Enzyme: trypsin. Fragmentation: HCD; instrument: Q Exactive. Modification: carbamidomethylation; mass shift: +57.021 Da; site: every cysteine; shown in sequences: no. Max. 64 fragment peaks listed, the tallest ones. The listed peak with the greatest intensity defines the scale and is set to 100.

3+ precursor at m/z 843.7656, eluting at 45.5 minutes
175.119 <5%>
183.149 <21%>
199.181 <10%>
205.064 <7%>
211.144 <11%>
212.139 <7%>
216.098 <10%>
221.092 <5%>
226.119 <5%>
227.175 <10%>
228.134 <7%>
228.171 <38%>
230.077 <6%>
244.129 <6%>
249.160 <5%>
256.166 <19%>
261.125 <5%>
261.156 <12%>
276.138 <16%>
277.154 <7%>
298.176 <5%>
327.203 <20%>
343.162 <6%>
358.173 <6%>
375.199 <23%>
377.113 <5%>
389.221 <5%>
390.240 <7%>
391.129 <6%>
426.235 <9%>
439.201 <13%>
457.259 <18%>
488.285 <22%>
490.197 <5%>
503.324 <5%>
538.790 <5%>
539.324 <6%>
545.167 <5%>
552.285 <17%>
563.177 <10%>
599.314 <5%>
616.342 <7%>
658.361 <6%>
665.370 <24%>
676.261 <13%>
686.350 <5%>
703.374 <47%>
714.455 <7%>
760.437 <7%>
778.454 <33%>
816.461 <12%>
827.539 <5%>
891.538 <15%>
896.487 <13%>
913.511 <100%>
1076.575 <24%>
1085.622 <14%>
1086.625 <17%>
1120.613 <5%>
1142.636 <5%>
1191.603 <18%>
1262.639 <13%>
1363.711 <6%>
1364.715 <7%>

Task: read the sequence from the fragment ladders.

Converting the precursor at m/z 843.7656 (3+) to neutral mass gives 2528.275 Da.

y ladder (C-terminus first), start = water + proton (19.018):
y2 261.156: +242.138 = possibly E + L/I, or K + N
y3 375.199: +114.043 = N
y4 488.285: +113.086 = L/I
y5 616.342: +128.057 = Q
y6 703.374: +87.032 = S
y7 816.461: +113.087 = L/I
y8 913.511: +97.050 = P
y9 1076.575: +163.064 = Y
y10 1191.603: +115.028 = D
y11 1262.639: +71.036 = A
End of the y ladder to MH+: 1266.64 = an unassigned stretch

The b ladder begins at 1.007 (a proton) and is read from the N-terminus:
b2 276.138: +275.131 = possibly F + Q, or K + M(+15.99)
b3 439.201: +163.063 = Y
b4 552.285: +113.084 = L/I
b5 665.370: +113.085 = L/I
b6 778.454: +113.084 = L/I
b7 891.538: +113.084 = L/I
b? 1120.613: +229.075 = possibly D + N

Between the cleavages of b 1120.613 and y 1262.639, by the precursor mass: 147.04 = M(+15.99)

Combined: [gap 275.131]YLLLL[gap 229.075]M[+15.9949]ADYPLSQLN[gap 242.138]. These steps give only the mass of each gap. L is written for L/I.

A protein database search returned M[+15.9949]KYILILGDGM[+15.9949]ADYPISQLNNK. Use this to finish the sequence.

275.131: M[+15.9949]K, 275.130 by calculation
229.075: GDG, 229.070 by calculation
242.138: NK, 242.138 by calculation
Whole peptide: calculated 2528.265 Da, measured 2528.275.

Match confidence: 0.99
Ion assignments:
ion	m/z
int. PI-CO	183.15
int. IL-CO	199.18
int. GM[+15.9949]	205.06
int. PI	211.14
b_2-CH4SO	212.14
int. SQ	216.10
int. IL	227.18
int. LN	228.13
int. GDG	230.08
y_2-NH3	244.13
int. YI-CO	249.16
int. YP	261.13
y_2	261.16
b_2	276.14
int. YI	277.15
int. PIS	298.18
int. LGDG	343.16
y_3-NH3	358.17
y_3	375.20
int. GDGM[+15.9949]	377.11
int. YIL	390.24
int. DGM[+15.9949]A	391.13
int. PISQ	426.24
b_3	439.20
y_8++	457.26
y_4	488.29
int. YILI	503.32
y_9++	538.79
b_4	552.29
y_5-NH3	599.31
y_5	616.34
b_5	665.37
y_6-NH3	686.35
y_6	703.37
b_6-CH4SO	714.46
b_6-H2O	760.44
b_6	778.45
y_7	816.46
b_7-CH4SO	827.54
b_7	891.54
y_8-NH3	896.49
y_8	913.51
y_9	1076.58
b_10	1120.61
y_10	1191.60
y_11	1262.64